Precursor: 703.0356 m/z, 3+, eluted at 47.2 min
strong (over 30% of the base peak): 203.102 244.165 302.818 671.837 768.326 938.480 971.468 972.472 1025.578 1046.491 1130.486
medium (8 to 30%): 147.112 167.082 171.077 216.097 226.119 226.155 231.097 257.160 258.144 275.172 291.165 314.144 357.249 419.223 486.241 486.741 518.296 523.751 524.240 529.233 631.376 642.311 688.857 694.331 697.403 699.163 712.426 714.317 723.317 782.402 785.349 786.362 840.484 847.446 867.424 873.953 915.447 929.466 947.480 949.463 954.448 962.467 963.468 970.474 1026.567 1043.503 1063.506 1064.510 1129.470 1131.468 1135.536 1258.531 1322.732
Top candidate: NTGQQGQAPSLGQQQQVLPK 0.99
Mods: none | Elemental formula: C88H147N29O31 | Calculated mass: 2106.0818 Da | Precursor error: +1.5 ppm | Explained intensity: 33% | Taxon: Mus musculus | Precursor neutral mass: 2106.085 Da | Order not shown by the fragments: N1-T2, G3-Q5, G6-Q7, P9-L11, G12-Q13, Q15-V17
Fragment matches: 147.112 y1, 216.097 b2, 226.155 y2-H2O, 244.165 y2, 258.144 int. SLG, 314.144 int. GQQ, 357.249 y3, 529.233 b5, 697.403 y13^2, 712.426 y6, 714.317 b7, 768.326 b8-NH3, 785.349 b8, 840.484 y7, 1025.578 y9, 1064.510 b11-H2O, 1322.732 y12

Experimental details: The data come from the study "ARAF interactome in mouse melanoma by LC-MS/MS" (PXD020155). Organism: Mus musculus. NP40 lysis; anti-ARAF immunoprecipitation with protein-A magnetic beads; on-bead trypsin/LysC digestion; C18 StageTip desalting; nanoLC on a 50 cm C18 column; Q Exactive HF-X, data-dependent top-20 HCD, label-free. Recorded for this sample: strain: NRAS-mutated mouse melanoma cells; material: cultured melanoma cells; medium: HAM F-12 with 10% fetal bovine serum; extract: anti-ARAF immunoprecipitation, on-bead tryptic digest. Protease used: trypsin. The instrument was Q Exactive HF-X, and the fragmentation method was HCD.